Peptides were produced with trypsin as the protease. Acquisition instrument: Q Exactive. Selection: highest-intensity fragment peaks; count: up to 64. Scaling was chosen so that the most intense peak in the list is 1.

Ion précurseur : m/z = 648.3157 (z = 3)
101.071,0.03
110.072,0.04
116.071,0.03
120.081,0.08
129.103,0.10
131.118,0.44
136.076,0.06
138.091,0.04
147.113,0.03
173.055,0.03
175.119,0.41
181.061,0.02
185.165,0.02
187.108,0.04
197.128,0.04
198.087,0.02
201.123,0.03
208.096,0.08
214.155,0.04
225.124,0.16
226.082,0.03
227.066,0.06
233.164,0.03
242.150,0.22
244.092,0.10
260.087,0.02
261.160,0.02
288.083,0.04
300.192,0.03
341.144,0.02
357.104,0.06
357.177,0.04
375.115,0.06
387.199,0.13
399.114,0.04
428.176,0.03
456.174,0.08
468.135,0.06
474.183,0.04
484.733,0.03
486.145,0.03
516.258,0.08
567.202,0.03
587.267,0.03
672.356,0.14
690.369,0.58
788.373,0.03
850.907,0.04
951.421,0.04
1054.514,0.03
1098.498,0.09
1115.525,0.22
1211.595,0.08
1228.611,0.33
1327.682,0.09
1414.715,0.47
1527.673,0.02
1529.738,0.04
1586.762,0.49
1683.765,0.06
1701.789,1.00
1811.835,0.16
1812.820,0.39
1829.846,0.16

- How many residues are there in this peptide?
  16 residues.

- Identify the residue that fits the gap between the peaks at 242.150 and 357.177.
  Measured gap 115.027 versus residue mass 115.027: a match to aspartate (D).

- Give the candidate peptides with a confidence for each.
  IQDGDSVIFYN[+0.9840]FRPDR
Match probability: 99%

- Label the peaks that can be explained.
  imm Q (101.071); imm F (120.081); imm Y (136.076); int DG (173.055); y1 (175.119); int SV (187.108); a2 (214.155); b2-NH3 (225.124); int IF-CO (233.164); b2 (242.150); int QD (244.092); int GDS (260.087); int IF (261.160); int DGD (288.083); int SVI (300.192); b3 (357.177); int DGDS (375.115); y3 (387.199); y7++ (484.733); int N[+0.9840]FRP (516.258); y5-H2O (672.356); y5 (690.369); y6-NH3 (788.373); y8-NH3 (1098.498); y8 (1115.525); y9-NH3 (1211.595); y9 (1228.611); y10 (1327.682); y11 (1414.715); y12 (1529.738); y13 (1586.762); y14-H2O (1683.765); y14 (1701.789); y15-H2O (1811.835); y15-NH3 (1812.820); y15 (1829.846)

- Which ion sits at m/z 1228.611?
  The ion y9 gives the peak at m/z 1228.611; it corresponds to the last 9 residues (IFYNFRPDR), charge 1+.

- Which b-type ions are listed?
  b2 and b3.